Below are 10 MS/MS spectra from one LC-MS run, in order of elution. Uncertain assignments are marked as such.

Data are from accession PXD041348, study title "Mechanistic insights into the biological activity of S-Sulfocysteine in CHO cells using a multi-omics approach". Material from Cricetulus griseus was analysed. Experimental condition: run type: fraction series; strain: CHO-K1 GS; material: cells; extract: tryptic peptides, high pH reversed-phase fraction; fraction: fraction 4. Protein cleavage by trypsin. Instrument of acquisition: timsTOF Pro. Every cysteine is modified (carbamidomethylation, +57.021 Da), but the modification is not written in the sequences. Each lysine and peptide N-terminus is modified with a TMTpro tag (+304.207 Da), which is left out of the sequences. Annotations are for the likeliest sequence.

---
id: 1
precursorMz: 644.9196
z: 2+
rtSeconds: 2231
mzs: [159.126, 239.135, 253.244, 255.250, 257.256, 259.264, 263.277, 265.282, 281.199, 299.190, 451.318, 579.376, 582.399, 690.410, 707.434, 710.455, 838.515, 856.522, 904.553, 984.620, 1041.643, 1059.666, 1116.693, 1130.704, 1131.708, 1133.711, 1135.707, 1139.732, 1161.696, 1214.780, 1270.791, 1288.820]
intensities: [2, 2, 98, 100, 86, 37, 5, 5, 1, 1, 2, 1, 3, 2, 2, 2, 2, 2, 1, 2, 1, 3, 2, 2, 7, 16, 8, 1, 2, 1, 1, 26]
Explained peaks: none made
Possible peptides: not identified

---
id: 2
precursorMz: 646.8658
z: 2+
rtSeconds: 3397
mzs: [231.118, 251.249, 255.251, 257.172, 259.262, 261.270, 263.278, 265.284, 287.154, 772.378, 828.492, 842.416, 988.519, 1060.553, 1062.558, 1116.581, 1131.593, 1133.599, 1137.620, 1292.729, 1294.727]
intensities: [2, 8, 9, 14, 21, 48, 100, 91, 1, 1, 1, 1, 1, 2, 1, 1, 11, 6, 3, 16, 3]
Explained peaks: none made
Possible peptides: no peptide assigned

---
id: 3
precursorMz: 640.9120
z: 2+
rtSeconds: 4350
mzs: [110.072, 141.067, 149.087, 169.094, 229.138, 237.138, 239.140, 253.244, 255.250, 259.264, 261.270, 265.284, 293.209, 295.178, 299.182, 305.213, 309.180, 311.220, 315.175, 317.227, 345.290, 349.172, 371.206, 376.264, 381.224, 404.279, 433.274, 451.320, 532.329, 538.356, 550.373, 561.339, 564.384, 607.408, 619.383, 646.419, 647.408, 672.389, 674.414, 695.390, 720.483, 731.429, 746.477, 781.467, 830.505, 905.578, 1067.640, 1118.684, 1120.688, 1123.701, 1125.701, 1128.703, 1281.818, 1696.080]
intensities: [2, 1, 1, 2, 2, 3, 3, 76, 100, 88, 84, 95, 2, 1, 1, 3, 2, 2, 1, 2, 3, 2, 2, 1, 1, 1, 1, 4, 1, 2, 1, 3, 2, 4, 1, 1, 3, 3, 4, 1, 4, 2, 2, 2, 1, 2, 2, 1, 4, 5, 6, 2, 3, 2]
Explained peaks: y1 +K = 451.320; y3 +GV = 607.408; y4 +L = 720.483; y6 +GQ = 905.578; b2 +AG = 433.274; b3 +Q = 561.339; b4 +L = 674.414; b5 +G = 731.429; b6 +V = 830.505; a4 = 646.419; cleaved tag = 305.213
Possible peptides:
- AGQLGVK (prob. 75%)

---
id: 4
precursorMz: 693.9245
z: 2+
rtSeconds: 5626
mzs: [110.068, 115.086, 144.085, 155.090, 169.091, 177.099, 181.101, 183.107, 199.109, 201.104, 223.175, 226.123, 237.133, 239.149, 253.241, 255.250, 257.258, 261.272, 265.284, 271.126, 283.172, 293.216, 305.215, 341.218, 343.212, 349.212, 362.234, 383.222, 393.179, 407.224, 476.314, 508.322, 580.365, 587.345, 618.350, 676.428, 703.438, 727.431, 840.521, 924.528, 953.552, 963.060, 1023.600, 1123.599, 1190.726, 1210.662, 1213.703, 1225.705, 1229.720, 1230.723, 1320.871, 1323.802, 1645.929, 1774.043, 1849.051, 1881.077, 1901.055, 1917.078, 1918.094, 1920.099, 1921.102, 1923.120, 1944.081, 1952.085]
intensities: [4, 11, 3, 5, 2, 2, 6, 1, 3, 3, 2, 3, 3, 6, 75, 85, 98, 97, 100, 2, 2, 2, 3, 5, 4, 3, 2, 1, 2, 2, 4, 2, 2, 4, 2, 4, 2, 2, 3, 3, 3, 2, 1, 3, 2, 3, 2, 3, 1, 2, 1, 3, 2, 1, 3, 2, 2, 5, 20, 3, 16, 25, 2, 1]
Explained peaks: none made
Possible peptides: none found

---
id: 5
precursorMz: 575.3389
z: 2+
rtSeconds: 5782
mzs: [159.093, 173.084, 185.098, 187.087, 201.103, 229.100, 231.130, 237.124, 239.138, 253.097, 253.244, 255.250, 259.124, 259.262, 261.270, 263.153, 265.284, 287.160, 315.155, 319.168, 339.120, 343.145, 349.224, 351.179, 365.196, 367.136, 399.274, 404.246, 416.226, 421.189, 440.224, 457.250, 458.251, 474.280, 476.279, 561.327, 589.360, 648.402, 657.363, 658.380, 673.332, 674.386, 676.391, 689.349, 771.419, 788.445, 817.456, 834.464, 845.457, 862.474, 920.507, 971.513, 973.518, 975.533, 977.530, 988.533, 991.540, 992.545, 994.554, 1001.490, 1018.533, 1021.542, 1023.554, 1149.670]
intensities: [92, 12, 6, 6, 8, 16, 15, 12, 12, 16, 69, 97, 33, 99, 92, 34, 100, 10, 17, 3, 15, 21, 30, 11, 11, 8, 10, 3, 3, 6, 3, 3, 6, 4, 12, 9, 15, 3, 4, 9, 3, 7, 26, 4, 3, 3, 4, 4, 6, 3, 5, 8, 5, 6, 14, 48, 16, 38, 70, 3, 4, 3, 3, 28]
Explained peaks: y3 +WLR = 474.280; y5 +LS = 674.386; y6 +N = 788.445; b2 +GN = 476.279; b3 +L = 589.360; b4 +S = 676.391; b5 +W = 862.474; y3-NH3 = 457.250; y5-NH3 = 657.363; y6-NH3 = 771.419; b4-H2O = 658.380; b5-NH3 = 845.457; parent = 1149.670; imm. W = 159.093
Possible peptides:
- GNLSWLR (prob. 60%)

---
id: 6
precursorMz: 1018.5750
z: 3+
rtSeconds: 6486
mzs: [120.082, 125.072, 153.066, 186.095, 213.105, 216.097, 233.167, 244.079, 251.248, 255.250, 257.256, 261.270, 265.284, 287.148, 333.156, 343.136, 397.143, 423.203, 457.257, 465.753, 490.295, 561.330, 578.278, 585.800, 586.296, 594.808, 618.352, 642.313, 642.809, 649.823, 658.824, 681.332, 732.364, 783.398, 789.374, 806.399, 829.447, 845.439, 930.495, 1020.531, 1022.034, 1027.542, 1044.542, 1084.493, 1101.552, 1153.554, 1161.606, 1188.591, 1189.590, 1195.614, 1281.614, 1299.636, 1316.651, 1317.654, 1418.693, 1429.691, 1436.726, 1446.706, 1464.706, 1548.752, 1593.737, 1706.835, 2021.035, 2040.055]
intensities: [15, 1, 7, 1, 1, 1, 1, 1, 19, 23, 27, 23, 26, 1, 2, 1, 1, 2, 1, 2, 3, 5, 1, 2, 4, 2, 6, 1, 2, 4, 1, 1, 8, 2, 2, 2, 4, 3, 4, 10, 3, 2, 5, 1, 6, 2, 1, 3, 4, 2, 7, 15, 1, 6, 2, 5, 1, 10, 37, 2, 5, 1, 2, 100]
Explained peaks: none made
Possible peptides: no reliable match

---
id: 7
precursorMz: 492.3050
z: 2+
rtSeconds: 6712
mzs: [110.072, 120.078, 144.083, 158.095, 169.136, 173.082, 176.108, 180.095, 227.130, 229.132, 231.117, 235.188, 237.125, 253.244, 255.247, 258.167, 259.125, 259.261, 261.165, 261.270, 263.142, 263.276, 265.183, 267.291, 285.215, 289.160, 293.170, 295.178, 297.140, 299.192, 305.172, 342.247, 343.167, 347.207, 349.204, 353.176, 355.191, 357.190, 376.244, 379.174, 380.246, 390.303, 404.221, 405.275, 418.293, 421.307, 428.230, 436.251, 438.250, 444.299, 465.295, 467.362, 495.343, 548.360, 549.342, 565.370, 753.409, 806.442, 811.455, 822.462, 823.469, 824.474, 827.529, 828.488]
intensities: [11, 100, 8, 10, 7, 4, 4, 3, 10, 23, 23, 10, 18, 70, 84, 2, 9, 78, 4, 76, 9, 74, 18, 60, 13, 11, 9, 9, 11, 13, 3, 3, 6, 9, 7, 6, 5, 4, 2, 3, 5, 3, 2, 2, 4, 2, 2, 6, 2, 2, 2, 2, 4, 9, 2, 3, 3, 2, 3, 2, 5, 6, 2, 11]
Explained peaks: none made
Possible peptides: not identified

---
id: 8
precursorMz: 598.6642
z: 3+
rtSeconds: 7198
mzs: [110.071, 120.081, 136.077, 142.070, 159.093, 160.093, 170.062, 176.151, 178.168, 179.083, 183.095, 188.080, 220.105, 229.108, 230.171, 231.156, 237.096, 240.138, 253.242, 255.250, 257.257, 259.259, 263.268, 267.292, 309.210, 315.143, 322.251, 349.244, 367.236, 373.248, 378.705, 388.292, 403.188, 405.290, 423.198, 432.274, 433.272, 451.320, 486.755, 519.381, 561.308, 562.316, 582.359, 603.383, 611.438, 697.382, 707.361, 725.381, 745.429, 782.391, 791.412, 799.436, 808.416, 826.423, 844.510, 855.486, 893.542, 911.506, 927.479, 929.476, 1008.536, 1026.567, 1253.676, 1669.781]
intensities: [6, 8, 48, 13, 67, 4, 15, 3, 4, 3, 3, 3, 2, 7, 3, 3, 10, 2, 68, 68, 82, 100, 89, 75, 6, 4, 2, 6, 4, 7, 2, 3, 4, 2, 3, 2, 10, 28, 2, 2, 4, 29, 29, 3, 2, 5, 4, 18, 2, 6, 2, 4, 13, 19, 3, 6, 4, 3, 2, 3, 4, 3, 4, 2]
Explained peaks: y1 +K = 451.320; y2 +M = 582.359; y4 +SW = 855.486; b1 +Q = 433.272; b2 +E = 562.316; b3 +Y = 725.381; b4 +T = 826.423; b3-H2O = 707.361; b4-H2O = 808.416; b6-H2O = 1008.536; a3 = 697.382; imm. Y = 136.077; imm. W = 159.093
Possible peptides:
- QEYTLSWMK (prob. 95%)
Modified residues: only the fixed ones; Protein's organism: Cricetulus griseus; Residues the ladder does not order: S6-W7

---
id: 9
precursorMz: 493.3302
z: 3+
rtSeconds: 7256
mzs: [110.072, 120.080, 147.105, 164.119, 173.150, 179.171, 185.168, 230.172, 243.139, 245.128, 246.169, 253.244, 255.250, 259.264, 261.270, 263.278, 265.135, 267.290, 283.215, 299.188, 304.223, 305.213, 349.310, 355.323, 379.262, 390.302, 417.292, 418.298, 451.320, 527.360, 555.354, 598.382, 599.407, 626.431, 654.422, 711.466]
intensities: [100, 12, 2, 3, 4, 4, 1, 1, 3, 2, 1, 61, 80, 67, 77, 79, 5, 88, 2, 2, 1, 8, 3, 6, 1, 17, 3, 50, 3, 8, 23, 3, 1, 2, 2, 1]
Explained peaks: y1 +K = 451.320; y2 +F = 598.382; y3 +L = 711.466; b1 +L = 418.298; b2 +H = 555.354; b3 +V = 654.422; a1 = 390.302; a2 = 527.360; a3 = 626.431; imm. H = 110.072; imm. F = 120.080; cleaved tag = 305.213
Possible peptides:
- LHVLLFK (prob. 65%)

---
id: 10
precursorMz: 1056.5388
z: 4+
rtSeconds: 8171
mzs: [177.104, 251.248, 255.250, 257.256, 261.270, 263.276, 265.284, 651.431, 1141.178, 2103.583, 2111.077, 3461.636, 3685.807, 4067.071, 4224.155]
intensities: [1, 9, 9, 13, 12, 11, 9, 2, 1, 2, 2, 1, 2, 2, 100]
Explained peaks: none made
Possible peptides: unidentified